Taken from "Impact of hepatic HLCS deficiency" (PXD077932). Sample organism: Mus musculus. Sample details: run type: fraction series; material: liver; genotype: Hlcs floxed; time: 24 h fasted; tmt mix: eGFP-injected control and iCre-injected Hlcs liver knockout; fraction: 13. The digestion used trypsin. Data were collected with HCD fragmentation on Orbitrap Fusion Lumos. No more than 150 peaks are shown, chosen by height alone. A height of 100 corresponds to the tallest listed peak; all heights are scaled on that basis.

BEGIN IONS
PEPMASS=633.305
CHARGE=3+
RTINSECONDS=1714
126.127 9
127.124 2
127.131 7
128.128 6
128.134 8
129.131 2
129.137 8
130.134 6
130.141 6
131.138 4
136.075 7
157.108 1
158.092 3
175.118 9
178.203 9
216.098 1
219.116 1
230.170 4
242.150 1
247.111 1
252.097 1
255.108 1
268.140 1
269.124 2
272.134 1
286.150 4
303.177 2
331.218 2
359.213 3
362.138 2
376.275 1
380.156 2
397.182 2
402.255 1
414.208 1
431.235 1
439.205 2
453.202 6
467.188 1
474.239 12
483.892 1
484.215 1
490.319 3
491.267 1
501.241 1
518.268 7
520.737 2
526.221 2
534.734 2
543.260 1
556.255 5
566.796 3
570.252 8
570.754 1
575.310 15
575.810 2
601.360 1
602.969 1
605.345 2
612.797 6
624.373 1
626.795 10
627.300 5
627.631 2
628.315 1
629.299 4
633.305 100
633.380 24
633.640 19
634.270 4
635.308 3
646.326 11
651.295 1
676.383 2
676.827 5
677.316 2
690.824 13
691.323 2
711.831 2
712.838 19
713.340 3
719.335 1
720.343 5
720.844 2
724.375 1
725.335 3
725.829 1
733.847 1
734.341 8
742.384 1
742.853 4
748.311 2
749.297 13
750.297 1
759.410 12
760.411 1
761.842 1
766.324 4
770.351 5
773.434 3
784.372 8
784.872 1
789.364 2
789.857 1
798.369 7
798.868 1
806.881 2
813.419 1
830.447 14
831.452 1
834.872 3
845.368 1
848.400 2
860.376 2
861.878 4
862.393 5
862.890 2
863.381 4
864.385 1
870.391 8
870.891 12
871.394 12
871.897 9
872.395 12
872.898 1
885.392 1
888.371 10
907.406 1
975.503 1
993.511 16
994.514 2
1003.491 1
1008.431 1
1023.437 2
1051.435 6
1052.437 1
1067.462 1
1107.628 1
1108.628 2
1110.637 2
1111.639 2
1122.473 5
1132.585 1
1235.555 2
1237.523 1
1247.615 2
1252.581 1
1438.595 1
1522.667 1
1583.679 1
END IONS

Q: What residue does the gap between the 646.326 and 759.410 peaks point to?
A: The difference is 113.084, which corresponds to leucine or isoleucine (L/I), residue mass 113.084.

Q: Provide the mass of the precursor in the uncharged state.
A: The calculation (m/z − 1.00728) × 3 returns 1896.893 Da.

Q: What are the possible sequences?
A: [TMT6plex]-EDC[Carbamidomethyl]DRYALQSQQR (very high)

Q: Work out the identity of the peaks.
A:
175.12 y_1
303.18 y_2
431.24 y_3
518.27 y_4
646.33 y_5
759.41 y_6
830.45 y_7
993.51 y_8
575.31 y_9^2
712.84 y_11^2
770.35 y_12^2
359.21 b_1
474.24 b_2
749.30 b_4
453.20 b_5^2
534.73 b_6^2
570.25 b_7^2
1252.58 b_8
626.80 b_8^2
690.82 b_9^2
734.34 b_10^2
798.37 b_11^2
862.39 b_12^2
157.11 y_1-18
158.09 y_1-17
286.15 y_2-17
414.21 y_3-17
501.24 y_4-17
628.32 y_5-18
629.30 y_5-17
742.38 y_6-17
813.42 y_7-17
975.50 y_8-18
1132.59 y_9-17
566.80 y_9-17^2
1247.62 y_10-17
1522.67 y_12-17
761.84 y_12-17^2
888.37 b_5-17
1051.44 b_6-17
526.22 b_6-17^2
1122.47 b_7-17
1235.56 b_8-17
725.34 b_10-18^2
789.36 b_11-18^2
331.22 a_1
633.31 p^3
216.10 internal QS
242.15 internal LQ
272.13 internal DR
136.08 Imm-Y
230.17 tag ion
126.13 reporter
127.12 reporter
127.13 reporter
128.13 reporter
128.13 reporter
129.13 reporter
129.14 reporter
130.13 reporter
130.14 reporter
131.14 reporter
570.75 b_7^2 13C
575.81 y_9^2 13C
627.30 b_8^2 13C
633.64 p^3 13C
691.32 b_9^2 13C
713.34 y_11^2 13C
750.30 b_4 13C
760.41 y_6 13C
798.87 b_11^2 13C
831.45 y_7 13C
862.89 b_12^2 13C
994.51 y_8 13C
1052.44 b_6-17 13C